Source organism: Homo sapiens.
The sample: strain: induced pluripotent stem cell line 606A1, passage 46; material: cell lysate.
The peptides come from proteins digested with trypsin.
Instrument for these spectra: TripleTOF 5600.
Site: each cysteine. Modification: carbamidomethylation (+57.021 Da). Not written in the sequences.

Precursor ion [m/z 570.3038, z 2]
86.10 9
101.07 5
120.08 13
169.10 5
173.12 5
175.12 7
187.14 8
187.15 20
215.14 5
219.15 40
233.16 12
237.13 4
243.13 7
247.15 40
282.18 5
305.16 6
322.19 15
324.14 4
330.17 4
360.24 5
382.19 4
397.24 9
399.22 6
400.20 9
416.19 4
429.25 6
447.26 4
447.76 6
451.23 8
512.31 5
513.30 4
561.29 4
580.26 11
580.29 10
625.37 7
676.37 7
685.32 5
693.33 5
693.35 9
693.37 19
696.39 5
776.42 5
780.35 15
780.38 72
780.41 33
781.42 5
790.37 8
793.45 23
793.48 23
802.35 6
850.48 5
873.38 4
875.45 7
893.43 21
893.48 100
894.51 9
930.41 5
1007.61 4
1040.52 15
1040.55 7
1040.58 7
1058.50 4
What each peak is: y1 175.12 | y2 322.19 | y3 451.23 | y5 693.35 | y6 780.38 | y7 893.48 | y8 1040.55 | b2 247.15 | b4 447.26 | y2-NH3 305.16 | y6-NH3²⁺ 382.19 | y7-H2O 875.45 | b4-H2O 429.25 | a2 219.15 | prec-H2O²⁺ 561.29 | L/I immonium 86.10 | F immonium 120.08
Top hit: VFLSIEEFR
Certainty: 0.99
Molecular formula: C54H82N12O15
Mass error: -8.1 ppm
Explained intensity: 47%
Bond coverage: 7 of 8
From protein: LINE-1 type transposase domain-containing protein 1 (L1TD1, Q5T7N2)
Measured neutral mass: 1138.593 Da
Stretches of unproven order: I5-E6